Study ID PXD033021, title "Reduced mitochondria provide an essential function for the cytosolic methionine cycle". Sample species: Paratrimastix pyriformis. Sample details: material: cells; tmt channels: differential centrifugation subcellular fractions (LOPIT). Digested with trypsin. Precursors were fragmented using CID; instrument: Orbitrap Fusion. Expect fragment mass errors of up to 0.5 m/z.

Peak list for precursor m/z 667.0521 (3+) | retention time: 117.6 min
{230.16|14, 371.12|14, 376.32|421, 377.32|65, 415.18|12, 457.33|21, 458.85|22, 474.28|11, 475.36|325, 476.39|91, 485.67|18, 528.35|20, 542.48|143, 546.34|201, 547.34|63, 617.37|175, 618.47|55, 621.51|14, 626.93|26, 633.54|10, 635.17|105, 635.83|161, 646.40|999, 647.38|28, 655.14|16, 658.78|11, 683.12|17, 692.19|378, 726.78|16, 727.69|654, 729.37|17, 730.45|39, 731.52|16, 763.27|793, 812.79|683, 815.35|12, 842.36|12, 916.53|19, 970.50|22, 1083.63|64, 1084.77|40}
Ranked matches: {"(tmt)-ANPNSEQIWLAAVK(tmt)": "almost certain, 99%"}
Molecular formula: C85[13C]8H149N21[15N]2O25; Theoretical neutral mass: 1998.1304 Da; Order not fixed by the main ion series: A1-Q7
Fragment matches: 376.32 -> y1 | 475.36 -> y2 | 546.34 -> y3 | 617.37 -> y4 | 730.45 -> y5 | 458.85 -> y6++ | 970.50 -> b7 | 1083.63 -> b8 | 542.48 -> b8++ | 692.19 -> b10++ | 727.69 -> b11++ | 763.27 -> b12++ | 812.79 -> b13++ | 457.33 -> y2-H2O | 635.17 -> y9-H2O++ or b9++ | 377.32 -> y1 iso1 | 476.39 -> y2 iso1 | 547.34 -> y3 iso1 | 618.47 -> y4 iso1 | 731.52 -> y5 iso1 | 1084.77 -> b8 iso1